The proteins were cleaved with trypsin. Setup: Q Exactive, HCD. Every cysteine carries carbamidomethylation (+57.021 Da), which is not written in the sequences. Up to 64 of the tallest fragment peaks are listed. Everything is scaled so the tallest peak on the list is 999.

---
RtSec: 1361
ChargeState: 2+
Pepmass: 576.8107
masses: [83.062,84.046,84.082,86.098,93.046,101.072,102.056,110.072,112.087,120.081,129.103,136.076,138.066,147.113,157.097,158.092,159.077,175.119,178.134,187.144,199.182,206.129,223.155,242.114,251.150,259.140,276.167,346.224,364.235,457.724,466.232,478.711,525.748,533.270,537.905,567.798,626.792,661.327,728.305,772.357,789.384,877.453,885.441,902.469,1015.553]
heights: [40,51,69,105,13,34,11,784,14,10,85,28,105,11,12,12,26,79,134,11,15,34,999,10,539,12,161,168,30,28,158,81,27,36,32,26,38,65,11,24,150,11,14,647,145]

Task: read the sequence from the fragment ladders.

Precursor (2+) at m/z 576.8107: neutral mass 1151.607 Da.

The y ladder begins at 19.018 (water plus a proton) and is read from the C-terminus:
y1 175.119: +156.101 = R
y2 276.167: +101.048 = T
y4 533.270: +257.103 = a gap that could be A + W, or C(+57.02) + P, or E + Q
y5 661.327: +128.057 = Q
y6 789.384: +128.057 = Q
y7 902.469: +113.085 = L/I
y8 1015.553: +113.084 = L/I
Subtract the last y ion from the whole peptide (MH+): 137.06 = H

The b series is read from the N-terminus and starts from a proton (1.007):
b2 251.150: +250.143 = a gap that could be H + L/I
b3 364.235: +113.085 = L/I
b ion 877.453: +513.218 = a gap (residues unknown)
From the final b ion to the full peptide (MH+, water subtracted): 257.15 = a gap that could be E + K, or R + T

From these steps alone: HLLQQ<gap 257.103>TR. L = Leu or Ile.

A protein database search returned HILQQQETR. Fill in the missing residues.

- QE: calculated 257.101, observed 257.103
Peptide mass: 1151.605 Da (calculated).

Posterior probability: 99%
Fragment annotation: 175.12 -> y1, 276.17 -> y2, 533.27 -> y4, 661.33 -> y5, 789.38 -> y6, 902.47 -> y7, 1015.55 -> y8, 251.15 -> b2, 364.24 -> b3, 877.45 -> b7, 158.09 -> y1-NH3, 259.14 -> y2-NH3, 772.36 -> y6-NH3, 885.44 -> y7-NH3, 346.22 -> b3-H2O, 223.16 -> a2, 84.05 -> imm(E-H2O), 86.10 -> imm(L/I), 101.07 -> imm(Q), 102.06 -> imm(E), 110.07 -> imm(H), 112.09 -> imm(R-NH3)